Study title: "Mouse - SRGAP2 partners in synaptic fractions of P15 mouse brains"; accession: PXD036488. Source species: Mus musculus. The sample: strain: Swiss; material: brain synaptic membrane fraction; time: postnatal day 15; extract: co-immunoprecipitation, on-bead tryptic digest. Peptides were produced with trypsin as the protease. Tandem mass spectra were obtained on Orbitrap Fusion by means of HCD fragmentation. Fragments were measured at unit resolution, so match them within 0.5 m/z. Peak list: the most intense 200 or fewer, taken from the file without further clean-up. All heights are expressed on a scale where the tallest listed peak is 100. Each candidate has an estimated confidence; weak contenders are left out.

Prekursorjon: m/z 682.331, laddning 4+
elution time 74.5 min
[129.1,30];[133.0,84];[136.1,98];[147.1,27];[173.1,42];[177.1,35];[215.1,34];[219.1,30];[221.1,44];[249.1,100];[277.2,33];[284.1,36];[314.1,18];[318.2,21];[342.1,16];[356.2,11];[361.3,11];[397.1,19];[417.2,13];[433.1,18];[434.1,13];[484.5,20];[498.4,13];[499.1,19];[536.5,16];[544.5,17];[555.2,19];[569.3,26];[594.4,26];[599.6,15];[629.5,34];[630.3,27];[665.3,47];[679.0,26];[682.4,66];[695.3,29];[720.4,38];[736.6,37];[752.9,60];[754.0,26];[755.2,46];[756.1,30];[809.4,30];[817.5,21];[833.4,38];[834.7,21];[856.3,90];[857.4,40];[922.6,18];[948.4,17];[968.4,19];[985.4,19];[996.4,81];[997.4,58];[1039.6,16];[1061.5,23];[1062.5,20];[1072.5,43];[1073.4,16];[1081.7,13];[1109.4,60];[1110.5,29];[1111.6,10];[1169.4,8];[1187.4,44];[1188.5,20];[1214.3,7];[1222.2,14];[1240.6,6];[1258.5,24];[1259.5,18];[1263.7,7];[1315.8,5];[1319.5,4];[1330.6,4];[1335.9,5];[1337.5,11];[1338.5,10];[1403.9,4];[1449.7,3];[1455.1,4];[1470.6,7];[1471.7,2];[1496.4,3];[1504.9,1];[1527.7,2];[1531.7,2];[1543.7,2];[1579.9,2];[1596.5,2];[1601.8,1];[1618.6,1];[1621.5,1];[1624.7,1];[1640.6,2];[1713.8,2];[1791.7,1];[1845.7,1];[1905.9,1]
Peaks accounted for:
136.1 → Y immonium
147.1 → y1
249.1 → a2
277.2 → b2
284.1 → y2
397.1 → y3
499.1 → b9(2+)
555.2 → b10(2+)
569.3 → y5
594.4 → y11(2+)
629.5 → y12(2+)
695.3 → y13(2+)
752.9 → y14(2+)
755.2 → y7
809.4 → y15(2+)
817.5 → y23(3+)
856.3 → y8
857.4 → y8 isotope
968.4 → a9 or y9-17
985.4 → y9
996.4 → b9
997.4 → b9 isotope
1072.5 → y10
1073.4 → y10 isotope
1109.4 → b10
1110.5 → b10 isotope
1169.4 → y11-18 or y22(2+)
1187.4 → y11
1188.5 → y11 isotope
1222.2 → b23(2+)
1240.6 → y12-18
1258.5 → y12
1259.5 → y12 isotope
1319.5 → b12-18
1337.5 → b12
1338.5 → b12 isotope
Sequences that fit:
* YILDHGPAELLDMADSETGETALHK [99%]
PTMs: none
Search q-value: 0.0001
Protein match: Diacylglycerol kinase iota (Dgki, D3YWQ0)
Position in protein: 962-986
Protein's organism: Mus musculus
Neutral mass: 2725.295 Da